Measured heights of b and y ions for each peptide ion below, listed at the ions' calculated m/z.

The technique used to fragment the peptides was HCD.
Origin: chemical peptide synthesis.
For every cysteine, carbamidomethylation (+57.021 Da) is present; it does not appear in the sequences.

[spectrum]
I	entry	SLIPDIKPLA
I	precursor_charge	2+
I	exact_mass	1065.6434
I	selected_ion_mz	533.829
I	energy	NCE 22
|mz|I|Annotation|
|:-:|:-:|:-:|
|201.123|340|b2|
|314.207|370|b3|
|377.229|490|y7(2+)|
|433.771|210|y8(2+)|
|541.371|30|y5|
|656.398|10|y6|
|753.451|999|y7|
|866.535|40|y8|

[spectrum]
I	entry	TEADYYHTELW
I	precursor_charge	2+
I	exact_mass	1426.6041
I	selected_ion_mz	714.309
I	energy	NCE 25
|mz|I|Annotation|
|:-:|:-:|:-:|
|205.097|699|y1|
|231.098|999|b2|
|302.135|190|b3|
|318.181|260|y2|
|417.162|120|b4|
|555.722|100|b9(2+)|
|580.225|40|b5|
|612.264|50|b10(2+)|
|685.330|130|y5|
|743.288|30|b6|
|848.394|110|y6|
|880.347|260|b7|
|981.395|70|b8|
|1011.457|160|y7|
|1110.438|420|b9|
|1126.484|280|y8|
|1197.521|859|y9|
|1223.521|649|b10|

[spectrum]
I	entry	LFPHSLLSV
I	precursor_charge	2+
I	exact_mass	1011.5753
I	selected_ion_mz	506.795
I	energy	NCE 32
|mz|I|Annotation|
|:-:|:-:|:-:|
|118.086|659|y1|
|205.118|999|y2|
|261.160|470|b2|
|495.271|100|b4|
|582.303|170|b5|
|695.388|330|b6|
|752.430|549|y7|
|808.472|220|b7|
|895.504|120|b8|

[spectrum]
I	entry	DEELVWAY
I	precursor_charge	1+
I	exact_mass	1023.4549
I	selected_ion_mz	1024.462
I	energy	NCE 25
|mz|I|Annotation|
|:-:|:-:|:-:|
|245.077|90|b2|
|253.118|10|y2|
|374.119|480|b3|
|439.198|170|y3|
|487.203|999|b4|
|538.266|50|y4|
|586.272|699|b5|
|772.351|330|b6|
|843.388|310|b7|

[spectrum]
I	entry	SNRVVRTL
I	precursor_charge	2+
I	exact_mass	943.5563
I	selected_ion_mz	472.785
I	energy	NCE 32
|mz|I|Annotation|
|:-:|:-:|:-:|
|132.102|354|y1|
|202.082|329|b2|
|233.150|379|y2|
|356.714|911|b6(2+)|
|358.183|354|b3|
|389.251|379|y3|
|407.238|341|b7(2+)|
|429.269|89|y7(2+)|
|457.252|266|b4|
|488.319|885|y4|
|556.320|506|b5|
|587.388|999|y5|

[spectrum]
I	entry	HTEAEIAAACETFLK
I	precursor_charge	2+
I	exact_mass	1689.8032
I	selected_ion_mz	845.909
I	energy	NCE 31
|mz|I|Annotation|
|:-:|:-:|:-:|
|147.113|282|y1|
|239.114|999|b2|
|260.197|343|y2|
|368.156|252|b3|
|407.265|272|y3|
|412.201|161|b8(2+)|
|508.313|202|y4|
|568.236|504|b5|
|637.356|172|y5|
|681.320|394|b6|
|752.357|282|b7|
|797.386|212|y6|
|823.394|353|b8|
|868.423|282|y7|
|894.432|303|b9|
|939.460|404|y8|
|1010.498|605|y9|
|1123.582|434|y10|
|1183.505|101|b11|
|1252.624|303|y11|
|1323.661|272|y12|
|1452.704|626|y13|
|1553.752|303|y14|

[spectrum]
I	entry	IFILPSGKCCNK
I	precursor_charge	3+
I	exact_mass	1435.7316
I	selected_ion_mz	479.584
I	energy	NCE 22
|mz|I|Annotation|
|:-:|:-:|:-:|
|261.156|280|y2|
|374.244|50|b3|
|475.713|589|y8(2+)|
|532.255|260|y9(2+)|
|588.799|999|b10(2+)|
|645.820|20|b11(2+)|
|662.331|529|y11(2+)|
|950.418|90|y8|

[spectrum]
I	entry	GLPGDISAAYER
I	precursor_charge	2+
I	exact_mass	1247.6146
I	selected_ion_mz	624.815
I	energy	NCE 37
|mz|I|Annotation|
|:-:|:-:|:-:|
|171.113|30|b2|
|175.119|190|y1|
|304.162|30|y2|
|467.225|80|y3|
|538.262|180|y4|
|539.762|140|y10(2+)|
|609.299|290|y5|
|696.331|999|y6|
|809.415|450|y7|
|924.442|280|y8|
|981.464|729|y9|
|1078.516|210|y10|

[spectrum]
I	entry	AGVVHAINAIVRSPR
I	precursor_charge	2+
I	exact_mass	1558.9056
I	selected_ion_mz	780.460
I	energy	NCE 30
|mz|I|Annotation|
|:-:|:-:|:-:|
|175.119|410|y1|
|228.134|549|b3|
|272.172|360|y2|
|327.203|140|b4|
|359.204|360|y3|
|464.262|709|b5|
|515.305|60|y4|
|535.299|889|b6|
|548.833|100|y10(2+)|
|601.362|80|b12(2+)|
|614.373|100|y5|
|617.362|999|y11(2+)|
|644.878|80|b13(2+)|
|648.383|360|b7|
|666.897|539|y12(2+)|
|716.431|110|y13(2+)|
|727.457|110|y6|
|744.942|90|y14(2+)|
|762.426|170|b8|
|798.494|160|y7|
|833.463|150|b9|
|912.537|300|y8|
|946.547|150|b10|
|1025.621|300|y9|
|1045.615|110|b11|
|1096.659|410|y10|
|1201.716|210|b12|
|1233.717|200|y11|
|1288.748|130|b13|
|1332.786|50|y12|

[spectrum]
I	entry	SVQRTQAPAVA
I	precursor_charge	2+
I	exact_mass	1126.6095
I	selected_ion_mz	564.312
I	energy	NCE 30
|mz|I|Annotation|
|:-:|:-:|:-:|
|187.108|100|b2|
|189.123|270|y2|
|260.160|20|y3|
|315.166|10|b3|
|350.690|10|b6(2+)|
|357.213|320|y4|
|386.209|170|b7(2+)|
|428.250|50|y5|
|434.735|410|b8(2+)|
|470.254|440|b9(2+)|
|471.267|40|b4|
|519.788|120|b10(2+)|
|572.315|20|b5|
|700.374|160|b6|
|771.411|849|b7|
|813.458|30|y8|
|939.501|999|b9|
|941.516|110|y9|
|1038.569|20|b10|

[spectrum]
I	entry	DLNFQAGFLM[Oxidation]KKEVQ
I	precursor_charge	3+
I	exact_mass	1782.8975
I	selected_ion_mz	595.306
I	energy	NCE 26
|mz|I|Annotation|
|:-:|:-:|:-:|
|147.076|184|y1|
|229.118|321|b2|
|246.145|23|y2|
|343.161|161|b3|
|446.252|11|y7(2+)|
|490.230|46|b4|
|503.282|11|y4|
|519.786|11|y8(2+)|
|548.297|115|y9(2+)|
|583.816|299|y10(2+)|
|647.845|344|y11(2+)|
|705.366|80|b12(2+)|
|721.379|505|y12(2+)|
|769.887|241|b13(2+)|
|778.413|999|y6|
|819.421|23|b14(2+)|
|1095.587|11|y9|
|1166.624|11|y10|